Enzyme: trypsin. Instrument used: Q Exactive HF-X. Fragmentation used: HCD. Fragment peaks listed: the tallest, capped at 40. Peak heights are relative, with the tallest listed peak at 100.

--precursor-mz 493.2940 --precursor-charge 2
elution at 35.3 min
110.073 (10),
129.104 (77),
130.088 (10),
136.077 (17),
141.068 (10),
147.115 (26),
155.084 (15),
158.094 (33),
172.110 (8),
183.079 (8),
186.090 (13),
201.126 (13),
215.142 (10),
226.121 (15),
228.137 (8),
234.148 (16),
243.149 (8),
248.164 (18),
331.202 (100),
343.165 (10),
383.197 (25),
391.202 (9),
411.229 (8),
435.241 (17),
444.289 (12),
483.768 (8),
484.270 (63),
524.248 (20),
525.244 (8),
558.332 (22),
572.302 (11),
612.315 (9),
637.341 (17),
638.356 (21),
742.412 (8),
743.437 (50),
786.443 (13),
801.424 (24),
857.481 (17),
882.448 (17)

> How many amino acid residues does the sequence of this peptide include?
Number of residues: 9.

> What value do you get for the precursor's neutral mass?
Using (m/z − 1.00728) × 2, the mass is 984.573 Da.

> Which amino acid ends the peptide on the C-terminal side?
The residue is lysine (K).

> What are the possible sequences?
KNPADVLTK 99%

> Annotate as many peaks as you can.
129.104 y1-18
130.088 y1-17
147.115 y1
226.121 b2-17
243.149 b2
248.164 y2
411.229 b8-18^2
743.437 y7
857.481 y8